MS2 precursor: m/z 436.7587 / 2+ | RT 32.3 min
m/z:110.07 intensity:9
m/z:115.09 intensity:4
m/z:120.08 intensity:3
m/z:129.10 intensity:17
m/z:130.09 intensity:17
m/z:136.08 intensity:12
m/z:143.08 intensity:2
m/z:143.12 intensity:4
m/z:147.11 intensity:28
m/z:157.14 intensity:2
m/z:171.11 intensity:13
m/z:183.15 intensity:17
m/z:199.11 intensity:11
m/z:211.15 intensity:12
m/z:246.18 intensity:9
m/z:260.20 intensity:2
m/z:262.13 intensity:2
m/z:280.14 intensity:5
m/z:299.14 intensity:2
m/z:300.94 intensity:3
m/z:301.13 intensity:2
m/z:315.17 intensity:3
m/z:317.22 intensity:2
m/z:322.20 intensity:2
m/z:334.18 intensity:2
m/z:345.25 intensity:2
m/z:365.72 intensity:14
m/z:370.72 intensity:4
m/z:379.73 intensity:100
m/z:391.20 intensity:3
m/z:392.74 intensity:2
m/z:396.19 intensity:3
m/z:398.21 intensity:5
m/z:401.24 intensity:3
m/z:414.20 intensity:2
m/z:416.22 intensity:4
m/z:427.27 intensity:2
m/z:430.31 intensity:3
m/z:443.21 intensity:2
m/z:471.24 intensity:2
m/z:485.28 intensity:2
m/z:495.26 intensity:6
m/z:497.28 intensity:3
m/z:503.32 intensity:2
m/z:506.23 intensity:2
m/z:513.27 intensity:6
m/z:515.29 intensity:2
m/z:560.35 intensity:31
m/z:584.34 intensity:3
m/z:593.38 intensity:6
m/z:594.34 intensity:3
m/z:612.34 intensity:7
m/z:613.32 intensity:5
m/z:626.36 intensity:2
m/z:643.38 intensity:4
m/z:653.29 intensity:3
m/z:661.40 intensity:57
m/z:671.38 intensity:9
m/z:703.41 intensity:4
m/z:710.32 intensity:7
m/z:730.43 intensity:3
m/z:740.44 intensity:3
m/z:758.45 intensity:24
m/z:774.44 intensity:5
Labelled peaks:
immonium H 110.07
a(2) 115.09
y(1)-18 129.10
y(1)-17 130.09
immonium Y 136.08
b(2) 143.08
y(1) 147.11
y(2) 260.20
b(3)-18 262.13
b(3) 280.14
y(3) 317.22
int. YLG 334.18
y(6)^2+ 365.72
y(7)^2+ 401.24
y(4) 430.31
b(4) 443.21
int. HYLG 471.24
y(5) 593.38
b(6) 613.32
y(6) 730.43
Best hit: AAHYLGIK - 99%
Modified residues: none | Chemical formula: C41H65N11O10 | Monoisotopic mass: 871.4916 Da | Precursor mass error: +12.9 ppm | Share of listed intensity explained: 26% | Backbone bonds with an ion: 7 of 7 | Measured neutral mass: 871.503 Da

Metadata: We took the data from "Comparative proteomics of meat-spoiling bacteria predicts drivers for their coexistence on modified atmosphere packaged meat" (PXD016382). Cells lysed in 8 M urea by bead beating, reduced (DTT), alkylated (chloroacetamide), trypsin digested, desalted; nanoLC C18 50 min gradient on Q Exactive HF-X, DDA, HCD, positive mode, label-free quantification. Sample conditions: material: bacterial cells; medium: meat simulation medium; time: exponential growth phase. The proteins were cleaved with trypsin. Instrument = Q Exactive HF-X; fragmentation = HCD.